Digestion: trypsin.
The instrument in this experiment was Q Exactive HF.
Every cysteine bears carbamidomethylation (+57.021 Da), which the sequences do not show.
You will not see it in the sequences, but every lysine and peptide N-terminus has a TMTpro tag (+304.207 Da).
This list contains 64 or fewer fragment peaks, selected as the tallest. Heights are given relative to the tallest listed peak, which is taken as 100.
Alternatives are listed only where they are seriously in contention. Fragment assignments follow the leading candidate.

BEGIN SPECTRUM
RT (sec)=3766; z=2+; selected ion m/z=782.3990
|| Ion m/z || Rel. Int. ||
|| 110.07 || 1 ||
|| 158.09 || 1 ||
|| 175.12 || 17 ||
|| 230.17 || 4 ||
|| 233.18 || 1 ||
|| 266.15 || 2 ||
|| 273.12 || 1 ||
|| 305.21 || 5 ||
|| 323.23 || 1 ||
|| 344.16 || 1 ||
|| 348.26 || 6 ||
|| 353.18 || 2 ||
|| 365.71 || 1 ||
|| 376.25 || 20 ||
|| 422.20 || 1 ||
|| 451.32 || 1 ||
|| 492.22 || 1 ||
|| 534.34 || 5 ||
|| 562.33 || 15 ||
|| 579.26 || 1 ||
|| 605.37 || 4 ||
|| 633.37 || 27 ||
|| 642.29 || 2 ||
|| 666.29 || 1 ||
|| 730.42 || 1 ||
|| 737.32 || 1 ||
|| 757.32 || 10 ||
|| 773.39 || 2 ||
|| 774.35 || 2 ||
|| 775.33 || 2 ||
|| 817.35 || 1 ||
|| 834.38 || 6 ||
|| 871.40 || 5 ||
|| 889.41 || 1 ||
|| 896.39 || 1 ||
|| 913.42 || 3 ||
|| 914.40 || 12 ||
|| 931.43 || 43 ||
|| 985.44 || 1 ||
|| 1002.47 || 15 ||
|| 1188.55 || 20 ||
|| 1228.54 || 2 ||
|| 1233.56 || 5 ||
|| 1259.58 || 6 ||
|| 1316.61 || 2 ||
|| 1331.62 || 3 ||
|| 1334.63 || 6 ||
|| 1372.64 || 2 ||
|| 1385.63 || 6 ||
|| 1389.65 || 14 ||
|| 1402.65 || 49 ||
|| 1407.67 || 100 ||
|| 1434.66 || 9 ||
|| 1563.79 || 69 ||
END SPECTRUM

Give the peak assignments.
158.09 → y1-NH3
175.12 → y1
266.15 → internal-APP
273.12 → y2-NH3
305.21 → whole tag
344.16 → y3-NH3
348.26 → a1
353.18 → internal-PPAS
376.25 → b1
492.22 → y4
534.34 → a2
562.33 → b2
579.26 → y5
605.37 → a3
633.37 → b3
666.29 → y6
730.42 → b4
737.32 → y7
773.39 → parent-H2O^2+
817.35 → y8-NH3
834.38 → y8
913.42 → y9-H2O
914.40 → y9-NH3
931.43 → y9
985.44 → y10-NH3
1002.47 → y10
1188.55 → y11
1563.79 → parent

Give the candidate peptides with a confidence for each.
AWAPPASSMADR [secure, 99%]

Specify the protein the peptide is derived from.
Synaptopodin (Synpo, Q9Z327), residues 502 to 513.

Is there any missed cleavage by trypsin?
None.

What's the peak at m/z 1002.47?
The ion y10 gives the peak at m/z 1002.47; it corresponds to the last 10 residues (APPASSMADR), charge 1+.

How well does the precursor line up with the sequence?
Calculated m/z 782.3991 implies an error of -0.1 ppm.